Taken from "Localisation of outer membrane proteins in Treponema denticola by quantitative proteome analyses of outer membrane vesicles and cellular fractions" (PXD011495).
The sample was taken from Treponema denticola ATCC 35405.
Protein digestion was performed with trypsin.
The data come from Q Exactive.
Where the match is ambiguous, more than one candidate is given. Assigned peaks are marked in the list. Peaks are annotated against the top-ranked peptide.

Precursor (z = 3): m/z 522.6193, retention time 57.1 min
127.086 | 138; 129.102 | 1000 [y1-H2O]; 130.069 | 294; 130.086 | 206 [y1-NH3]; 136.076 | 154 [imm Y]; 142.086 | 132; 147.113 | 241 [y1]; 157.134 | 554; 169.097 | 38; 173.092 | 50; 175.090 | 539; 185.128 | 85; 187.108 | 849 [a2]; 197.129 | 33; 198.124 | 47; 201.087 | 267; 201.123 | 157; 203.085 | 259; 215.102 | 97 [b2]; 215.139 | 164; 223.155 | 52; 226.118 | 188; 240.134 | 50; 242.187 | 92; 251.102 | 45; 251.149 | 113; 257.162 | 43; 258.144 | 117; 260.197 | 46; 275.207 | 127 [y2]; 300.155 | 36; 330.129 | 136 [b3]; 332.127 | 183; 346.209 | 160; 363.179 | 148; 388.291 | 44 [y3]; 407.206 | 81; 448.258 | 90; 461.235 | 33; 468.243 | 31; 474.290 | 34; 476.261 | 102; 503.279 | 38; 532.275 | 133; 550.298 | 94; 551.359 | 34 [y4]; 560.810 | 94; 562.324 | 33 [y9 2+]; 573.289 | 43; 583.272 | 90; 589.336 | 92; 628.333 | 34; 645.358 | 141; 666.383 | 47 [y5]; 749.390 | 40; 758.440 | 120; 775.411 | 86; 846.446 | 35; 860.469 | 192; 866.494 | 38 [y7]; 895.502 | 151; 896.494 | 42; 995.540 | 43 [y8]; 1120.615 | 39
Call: DVDLKESIDYLKK
Estimated confidence: very high
Modified residues: none
Formula: C70H116N16O24
Intensity explained: 34%
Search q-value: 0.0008
Precursor neutral mass: 1564.836 Da
Residues whose order the peaks leave open: D1-V2, S7-I8